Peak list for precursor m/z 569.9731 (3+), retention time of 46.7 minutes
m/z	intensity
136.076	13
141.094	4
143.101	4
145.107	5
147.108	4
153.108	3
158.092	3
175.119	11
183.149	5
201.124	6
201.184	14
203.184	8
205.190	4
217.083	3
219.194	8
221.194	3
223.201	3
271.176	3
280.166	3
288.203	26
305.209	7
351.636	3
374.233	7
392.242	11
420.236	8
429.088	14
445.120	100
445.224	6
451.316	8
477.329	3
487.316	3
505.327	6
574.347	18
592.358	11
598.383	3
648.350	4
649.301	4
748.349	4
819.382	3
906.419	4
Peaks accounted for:
m/z 158.092: y1-NH3
m/z 175.119: y1
m/z 271.176: y2-NH3
m/z 288.203: y2
m/z 305.209: whole tag
m/z 392.242: b1
m/z 477.329: a2
m/z 487.316: b2-H2O
m/z 505.327: b2
m/z 574.347: b3-H2O
m/z 592.358: b3
m/z 748.349: y6
m/z 819.382: y7
m/z 906.419: y8
Top hit: (+304.21)-SLSPLSASEEDLR
Probability correct: 99%
Modified residues: an iTRAQ 8-plex tag on the N-terminus | Chemical formula: C65[13C]7H122N19[15N]O27 | Theoretical neutral mass: 1706.8993 Da | Precursor error: -1.1 ppm | Explained intensity: 32% | Cleavages seen: 8 of 12 | Observed mass: 1706.897 Da | Stretches of unproven order: P4-L5, S8-D11

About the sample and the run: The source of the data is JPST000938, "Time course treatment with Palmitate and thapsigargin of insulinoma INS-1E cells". Derived from Rattus rattus. Proteins were digested with trypsin. Setup: LTQ Orbitrap Velos, HCD.